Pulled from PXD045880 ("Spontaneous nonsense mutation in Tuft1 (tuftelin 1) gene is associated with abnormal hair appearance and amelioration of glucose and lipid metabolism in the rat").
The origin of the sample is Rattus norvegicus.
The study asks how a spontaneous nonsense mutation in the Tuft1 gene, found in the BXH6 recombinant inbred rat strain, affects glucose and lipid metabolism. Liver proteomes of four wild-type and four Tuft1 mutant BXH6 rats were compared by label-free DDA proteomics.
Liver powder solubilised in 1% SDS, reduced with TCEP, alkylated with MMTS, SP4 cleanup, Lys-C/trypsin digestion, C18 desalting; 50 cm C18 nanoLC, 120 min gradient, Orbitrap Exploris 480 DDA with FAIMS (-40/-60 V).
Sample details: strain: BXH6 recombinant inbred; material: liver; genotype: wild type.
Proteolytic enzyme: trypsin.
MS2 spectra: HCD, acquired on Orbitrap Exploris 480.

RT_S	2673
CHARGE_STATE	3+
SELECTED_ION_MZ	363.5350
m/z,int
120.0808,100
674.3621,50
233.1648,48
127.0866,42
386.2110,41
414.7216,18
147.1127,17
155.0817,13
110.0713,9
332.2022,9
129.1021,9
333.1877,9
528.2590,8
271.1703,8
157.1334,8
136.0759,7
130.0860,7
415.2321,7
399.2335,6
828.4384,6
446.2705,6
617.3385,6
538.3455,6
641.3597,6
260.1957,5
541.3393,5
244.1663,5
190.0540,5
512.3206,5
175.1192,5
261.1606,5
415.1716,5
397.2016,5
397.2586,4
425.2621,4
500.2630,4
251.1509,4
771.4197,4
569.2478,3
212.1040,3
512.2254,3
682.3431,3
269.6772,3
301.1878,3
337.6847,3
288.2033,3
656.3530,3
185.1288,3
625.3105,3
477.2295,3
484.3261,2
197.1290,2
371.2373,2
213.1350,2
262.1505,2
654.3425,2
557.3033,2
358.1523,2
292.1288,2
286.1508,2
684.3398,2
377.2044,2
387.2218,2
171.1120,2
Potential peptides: {"FIGPGGYHLK": "99%"}
Modifications: none; Chemical formula: C53H77N13O12; Precursor error: +1.6 ppm; Protein match: Polyribonucleotide nucleotidyltransferase 1, mitochondrial (Pnpt1, G3V6G7); Order not fixed by the main ion series: F1-I2, G6-Y7
Peak annotations: Imm-F at 120.0808, y6 at 674.3621, a2 at 233.1648, int. GP-CO at 127.0866, y7++ at 386.2110, y8++ at 414.7216, y1 at 147.1127, int. GP at 155.0817, Imm-H at 110.0713, y1-H2O at 129.1021, Imm-Y at 136.0759, y1-NH3 at 130.0860, b4 at 415.2321, y8 at 828.4384, y5 at 617.3385, y2 at 260.1957, b2 at 261.1606, int. GGYH at 415.1716, y3 at 397.2586, int. HL at 251.1509, y7 at 771.4197, int. GPG at 212.1040, int. PGGYH at 512.2254, y6++ at 337.6847, int. PGGYHL at 625.3105, int. GYH at 358.1523, int. IG at 171.1120